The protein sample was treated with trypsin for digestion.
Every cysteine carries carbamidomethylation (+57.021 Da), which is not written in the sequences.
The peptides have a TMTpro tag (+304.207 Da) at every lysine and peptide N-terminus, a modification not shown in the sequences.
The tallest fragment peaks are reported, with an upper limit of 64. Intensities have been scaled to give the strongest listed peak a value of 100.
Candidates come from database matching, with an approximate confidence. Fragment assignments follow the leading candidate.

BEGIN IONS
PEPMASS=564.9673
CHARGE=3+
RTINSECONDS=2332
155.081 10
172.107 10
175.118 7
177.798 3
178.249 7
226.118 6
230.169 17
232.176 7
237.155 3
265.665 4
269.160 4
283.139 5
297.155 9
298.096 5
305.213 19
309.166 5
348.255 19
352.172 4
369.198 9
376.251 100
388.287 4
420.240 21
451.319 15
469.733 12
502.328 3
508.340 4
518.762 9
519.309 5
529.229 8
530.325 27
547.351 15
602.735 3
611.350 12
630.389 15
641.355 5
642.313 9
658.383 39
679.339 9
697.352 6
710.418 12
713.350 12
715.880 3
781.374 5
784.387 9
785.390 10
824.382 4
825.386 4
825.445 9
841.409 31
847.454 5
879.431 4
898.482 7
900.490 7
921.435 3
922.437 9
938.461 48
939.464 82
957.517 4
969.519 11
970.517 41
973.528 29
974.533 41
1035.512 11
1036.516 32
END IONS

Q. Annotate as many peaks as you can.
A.
mz,ion
175.118,y1
369.198,y3
529.229,y4
642.313,y5
713.350,y6
784.387,y7
841.409,y8
938.461,y9
469.733,y9++
1035.512,y10
376.251,b1
530.325,b3
658.383,b4
352.172,y3-NH3
824.382,y8-NH3
921.435,y9-NH3
641.355,b4-NH3
348.255,a1
502.328,a3
630.389,a4
226.118,int(PGA)
283.139,int(PGQ)
297.155,int(PGAA)
305.213,whole tag
825.386,y8-NH3 iso1

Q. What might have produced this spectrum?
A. APGQPPGAALCHGR (0.99)